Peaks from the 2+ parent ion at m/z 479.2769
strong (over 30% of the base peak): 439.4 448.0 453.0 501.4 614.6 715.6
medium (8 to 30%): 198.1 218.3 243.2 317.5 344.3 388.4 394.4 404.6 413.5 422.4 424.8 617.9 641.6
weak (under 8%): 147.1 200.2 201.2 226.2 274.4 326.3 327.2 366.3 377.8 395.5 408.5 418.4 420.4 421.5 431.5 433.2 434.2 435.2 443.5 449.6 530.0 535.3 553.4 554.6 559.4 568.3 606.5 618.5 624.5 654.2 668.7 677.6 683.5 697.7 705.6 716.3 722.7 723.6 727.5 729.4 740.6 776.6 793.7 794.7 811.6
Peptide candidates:
1. [Carbamidomethyl]-GQTLLAVAK [65%]
2. something unlisted [35%]
Observed mass: 956.539 Da
Ion assignments:
147.1: y1
218.3: y2
317.5: y3
388.4: y4
501.4: y5
614.6: y6
715.6: y7
422.4: y8++
243.2: b2
344.3: b3
641.6: b6
740.6: b7
811.6: b8
200.2: y2-H2O
413.5: y8-H2O++
226.2: b2-NH3
326.3: b3-H2O
439.4: b4-H2O
553.4: b5-NH3
624.5: b6-NH3

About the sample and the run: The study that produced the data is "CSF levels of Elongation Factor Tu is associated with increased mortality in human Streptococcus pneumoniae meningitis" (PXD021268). Organism(s): Homo sapiens. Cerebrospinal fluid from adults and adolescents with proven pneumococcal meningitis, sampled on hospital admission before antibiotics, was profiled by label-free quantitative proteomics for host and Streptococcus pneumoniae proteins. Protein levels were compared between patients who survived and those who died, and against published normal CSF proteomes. Recorded for this sample: material: cerebrospinal fluid; clinical group: pneumococcal meningitis; time: hospital admission, before antibiotics. Peptides were produced with trypsin as the protease. Peptides were fragmented with CID and the spectra were recorded on LTQ Orbitrap. Low-resolution MS/MS; allow 0.5 m/z on fragment masses.